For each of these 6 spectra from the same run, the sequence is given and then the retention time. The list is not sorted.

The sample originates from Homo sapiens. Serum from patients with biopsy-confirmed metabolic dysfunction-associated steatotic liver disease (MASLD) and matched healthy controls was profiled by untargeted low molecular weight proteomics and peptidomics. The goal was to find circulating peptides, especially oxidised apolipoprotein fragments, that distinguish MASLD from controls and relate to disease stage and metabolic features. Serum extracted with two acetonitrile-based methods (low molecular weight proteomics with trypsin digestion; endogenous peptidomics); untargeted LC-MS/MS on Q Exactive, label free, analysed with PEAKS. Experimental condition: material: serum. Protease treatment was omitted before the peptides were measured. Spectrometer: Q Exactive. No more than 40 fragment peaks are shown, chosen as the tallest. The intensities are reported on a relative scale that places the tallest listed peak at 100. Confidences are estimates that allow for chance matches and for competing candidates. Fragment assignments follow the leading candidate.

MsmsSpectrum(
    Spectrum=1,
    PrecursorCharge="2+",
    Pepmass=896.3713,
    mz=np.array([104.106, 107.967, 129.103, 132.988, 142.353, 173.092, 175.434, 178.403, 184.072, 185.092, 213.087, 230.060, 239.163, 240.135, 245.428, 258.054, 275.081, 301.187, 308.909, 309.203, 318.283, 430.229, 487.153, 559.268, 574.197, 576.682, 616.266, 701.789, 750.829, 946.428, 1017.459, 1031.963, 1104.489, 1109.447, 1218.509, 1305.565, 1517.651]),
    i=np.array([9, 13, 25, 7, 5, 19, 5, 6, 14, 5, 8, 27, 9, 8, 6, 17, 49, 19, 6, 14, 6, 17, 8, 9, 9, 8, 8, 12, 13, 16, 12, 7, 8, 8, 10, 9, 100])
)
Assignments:
173.092  y(2)
185.092  PD-28 internal
213.087  PD internal
258.054  b(2)-17
275.081  b(2)
301.187  y(3)
430.229  y(4)
487.153  b(4)
559.268  y(5)
574.197  b(5)
701.789  y(13)-18^2+
750.829  y(14)-17^2+
946.428  y(8)
1017.459  y(9)
1104.489  y(10)
1305.565  y(12)
1517.651  y(14)
Best candidate: C[Carbamidomethyl]NPDSNSANC[Carbamidomethyl]LEEKGP (99%)
RT (min): 28.2

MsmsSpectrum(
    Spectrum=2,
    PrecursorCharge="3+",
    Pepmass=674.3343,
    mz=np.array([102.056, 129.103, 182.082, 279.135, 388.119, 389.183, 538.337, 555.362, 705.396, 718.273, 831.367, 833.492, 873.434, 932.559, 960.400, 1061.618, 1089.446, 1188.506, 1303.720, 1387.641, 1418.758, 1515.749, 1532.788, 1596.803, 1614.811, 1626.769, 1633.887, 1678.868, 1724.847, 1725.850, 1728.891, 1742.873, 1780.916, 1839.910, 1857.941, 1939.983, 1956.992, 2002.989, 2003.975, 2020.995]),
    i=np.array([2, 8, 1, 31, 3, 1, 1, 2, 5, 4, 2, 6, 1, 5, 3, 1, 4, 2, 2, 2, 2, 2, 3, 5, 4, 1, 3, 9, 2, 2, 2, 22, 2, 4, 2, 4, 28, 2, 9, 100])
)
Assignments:
102.056  immonium E
182.082  y(1)
279.135  y(2)
388.119  b(3)
389.183  y(3)-18
705.396  y(6)
718.273  b(6)
833.492  y(7)
932.559  y(8)
960.400  b(8)
1089.446  b(9)
1188.506  b(10)
1303.720  y(11)
1387.641  b(12)
1418.758  y(12)
1515.749  b(13)
1596.803  b(14)-18
1614.811  b(14)
1633.887  y(14)
1678.868  b(15)-64
1724.847  b(15)-18
1725.850  b(15)-17
1742.873  b(15)
1780.916  y(15)
1839.910  b(16)
2020.995  prec
Best candidate: [Gln->pyro-Glu]-QEM[Oxidation]SKDLEEVKAKVQPY (99%)
RT (min): 33.9

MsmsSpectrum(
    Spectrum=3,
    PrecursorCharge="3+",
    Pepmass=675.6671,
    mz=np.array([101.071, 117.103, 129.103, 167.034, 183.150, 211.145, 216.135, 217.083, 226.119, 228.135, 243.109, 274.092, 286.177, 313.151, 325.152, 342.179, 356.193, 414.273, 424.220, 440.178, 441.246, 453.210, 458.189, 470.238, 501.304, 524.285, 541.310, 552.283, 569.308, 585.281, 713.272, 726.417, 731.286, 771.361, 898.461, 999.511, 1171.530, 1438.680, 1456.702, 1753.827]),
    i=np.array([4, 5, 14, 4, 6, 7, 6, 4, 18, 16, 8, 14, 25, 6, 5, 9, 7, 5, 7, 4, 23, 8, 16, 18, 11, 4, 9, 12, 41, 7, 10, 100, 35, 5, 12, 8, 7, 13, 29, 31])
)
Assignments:
101.071  immonium Q
183.150  PL-28 internal
211.145  PL internal
216.135  SK internal
217.083  TD internal
226.119  PQ internal
228.135  b(2)
243.109  QN internal
286.177  y(3)
313.151  PQS internal
342.179  QNV internal
356.193  b(3)
414.273  y(4)
441.246  PQSK internal
453.210  b(4)-17
458.189  PSGTD internal
470.238  b(4)
501.304  y(5)
541.310  a(5)
552.283  b(5)-17
569.308  b(5)
726.417  y(7)
898.461  y(9)
999.511  y(10)
1438.680  y(15)-18
1456.702  y(15)
Best candidate: VQQNVPSGTDTGDPQSKPLG (99%)
RT (min): 29.6

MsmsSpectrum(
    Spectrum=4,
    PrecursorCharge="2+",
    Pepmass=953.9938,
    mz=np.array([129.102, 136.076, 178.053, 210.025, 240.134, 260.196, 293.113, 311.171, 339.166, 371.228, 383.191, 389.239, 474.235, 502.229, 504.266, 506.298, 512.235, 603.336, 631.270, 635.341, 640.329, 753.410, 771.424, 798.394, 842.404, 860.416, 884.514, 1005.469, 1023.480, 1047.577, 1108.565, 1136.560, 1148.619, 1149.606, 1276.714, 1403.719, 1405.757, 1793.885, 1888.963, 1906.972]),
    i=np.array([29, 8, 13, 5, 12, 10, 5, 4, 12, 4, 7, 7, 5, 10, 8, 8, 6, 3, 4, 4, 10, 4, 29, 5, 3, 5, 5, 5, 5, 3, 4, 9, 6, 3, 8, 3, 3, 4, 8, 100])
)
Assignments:
136.076  immonium Y
260.196  y(2)
293.113  YE internal
311.171  a(3)
339.166  b(3)
371.228  y(3)-18
383.191  PAVD internal
389.239  y(3)
474.235  a(4)
502.229  b(4)
504.266  y(4)
506.298  KTYL internal
512.235  PAVDE internal
603.336  y(5)
631.270  b(5)
640.329  PAVDEK internal
753.410  y(7)-18
771.424  y(7)
842.404  b(7)-18
860.416  b(7)
884.514  y(8)
1005.469  b(8)-18
1023.480  b(8)
1047.577  y(9)
1108.565  a(9)
1136.560  b(9)
1148.619  y(10)
1276.714  y(11)
1403.719  b(12)
1405.757  y(12)
1906.972  prec
Best candidate: [Gln->pyro-Glu]-QNLYEKTYLPAVDEKL (99%)
RT (min): 42.0

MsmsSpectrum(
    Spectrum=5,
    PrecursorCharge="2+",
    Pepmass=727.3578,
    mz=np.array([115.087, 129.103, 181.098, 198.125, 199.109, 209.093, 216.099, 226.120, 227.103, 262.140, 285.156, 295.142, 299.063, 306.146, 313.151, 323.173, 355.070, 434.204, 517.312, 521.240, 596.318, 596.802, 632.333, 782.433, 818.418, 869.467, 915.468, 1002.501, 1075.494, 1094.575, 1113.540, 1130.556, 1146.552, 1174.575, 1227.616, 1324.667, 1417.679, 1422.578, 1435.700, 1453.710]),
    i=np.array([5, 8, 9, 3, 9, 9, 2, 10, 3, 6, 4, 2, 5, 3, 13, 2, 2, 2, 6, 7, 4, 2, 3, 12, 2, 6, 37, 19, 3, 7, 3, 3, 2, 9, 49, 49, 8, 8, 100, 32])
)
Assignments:
198.125  PQ-28 internal
199.109  a(2)
209.093  b(2)-18
216.099  QS internal
226.120  PQ internal
227.103  b(2)
262.140  y(2)
295.142  PQS-18 internal
306.146  b(3)-18
313.151  PQS internal
323.173  PPQ internal
434.204  b(4)-18
517.312  y(4)
521.240  b(5)-18
632.333  y(5)
782.433  PWDRVK internal
818.418  y(6)
915.468  y(7)
1002.501  y(8)
1075.494  b(9)-18
1113.540  y(9)-17
1130.556  y(9)
1174.575  b(10)-18
1227.616  y(10)
1324.667  y(11)
1453.710  prec
Best candidate: EPPQSPWDRVKD (99%)
RT (min): 30.7

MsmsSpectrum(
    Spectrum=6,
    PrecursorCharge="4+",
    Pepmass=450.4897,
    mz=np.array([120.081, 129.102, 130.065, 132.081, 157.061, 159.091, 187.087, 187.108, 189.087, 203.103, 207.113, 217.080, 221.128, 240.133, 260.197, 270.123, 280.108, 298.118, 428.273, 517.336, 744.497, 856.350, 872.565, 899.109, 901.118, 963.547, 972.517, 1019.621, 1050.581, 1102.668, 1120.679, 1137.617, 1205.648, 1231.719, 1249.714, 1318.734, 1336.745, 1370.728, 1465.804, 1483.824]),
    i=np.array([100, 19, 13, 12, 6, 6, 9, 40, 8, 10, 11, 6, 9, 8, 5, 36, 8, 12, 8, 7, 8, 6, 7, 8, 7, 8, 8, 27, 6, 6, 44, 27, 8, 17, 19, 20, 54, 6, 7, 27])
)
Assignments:
120.081  immonium F
159.091  immonium W
189.087  SE-28 internal
217.080  SE internal
260.197  y(2)
298.118  b(2)-18
428.273  y(7)-17^2+
517.336  y(4)
744.497  y(6)
872.565  y(7)
1019.621  y(8)
1102.668  y(9)-18
1120.679  y(9)
1231.719  y(10)-18
1249.714  y(10)
1318.734  y(11)-18
1336.745  y(11)
1465.804  y(12)-18
1483.824  y(12)
Best candidate: EWFSETFQKVKEKL (99%)
RT (min): 40.8